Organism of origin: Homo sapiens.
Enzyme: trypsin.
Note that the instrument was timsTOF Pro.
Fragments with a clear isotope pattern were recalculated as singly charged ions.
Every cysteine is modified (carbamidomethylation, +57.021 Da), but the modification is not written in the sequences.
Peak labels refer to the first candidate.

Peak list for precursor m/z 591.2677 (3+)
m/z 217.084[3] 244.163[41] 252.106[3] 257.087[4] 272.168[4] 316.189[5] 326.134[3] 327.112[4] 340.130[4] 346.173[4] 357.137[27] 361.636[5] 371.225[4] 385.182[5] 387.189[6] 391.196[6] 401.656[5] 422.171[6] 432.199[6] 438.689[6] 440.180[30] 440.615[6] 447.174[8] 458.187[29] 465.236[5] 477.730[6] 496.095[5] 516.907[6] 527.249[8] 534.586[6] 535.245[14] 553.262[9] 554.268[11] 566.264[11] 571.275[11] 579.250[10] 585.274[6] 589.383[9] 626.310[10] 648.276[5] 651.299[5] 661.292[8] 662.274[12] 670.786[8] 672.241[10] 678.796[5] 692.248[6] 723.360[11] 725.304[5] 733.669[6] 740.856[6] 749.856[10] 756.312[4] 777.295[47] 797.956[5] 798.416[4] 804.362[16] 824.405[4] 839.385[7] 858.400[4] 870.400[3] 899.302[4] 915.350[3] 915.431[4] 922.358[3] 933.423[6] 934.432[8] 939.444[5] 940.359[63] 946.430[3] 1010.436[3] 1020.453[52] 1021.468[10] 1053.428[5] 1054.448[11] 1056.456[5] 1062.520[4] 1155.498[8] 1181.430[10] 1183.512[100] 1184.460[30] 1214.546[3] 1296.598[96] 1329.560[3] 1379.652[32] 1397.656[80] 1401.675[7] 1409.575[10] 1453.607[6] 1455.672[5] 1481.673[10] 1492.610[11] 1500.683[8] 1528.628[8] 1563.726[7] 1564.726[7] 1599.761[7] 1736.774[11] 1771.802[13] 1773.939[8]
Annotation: 1183.512 y11, 1296.598 y12, 1397.656 y13, 1020.453 y10, 244.163 y2, 1379.652 y13-18, 458.187 b5-18, 357.137 b4-18, 804.362 y8, 1771.802 precursor, 571.275 b6-18, 1481.673 y14-17, 749.856 y14^2, 1528.628 b15, 447.174 internal-HGHD, 1599.761 y15, 839.385 b8, 585.274 precursor-18^3, 740.856 y14-18^2, 933.423 y9, 465.236 internal-TLYS, 316.189 internal-TTL, 756.312 b15-17^2, 217.084 internal-DT
First choice: GDTTTLYSQ[Deamidated]GGHGHDPK [likely]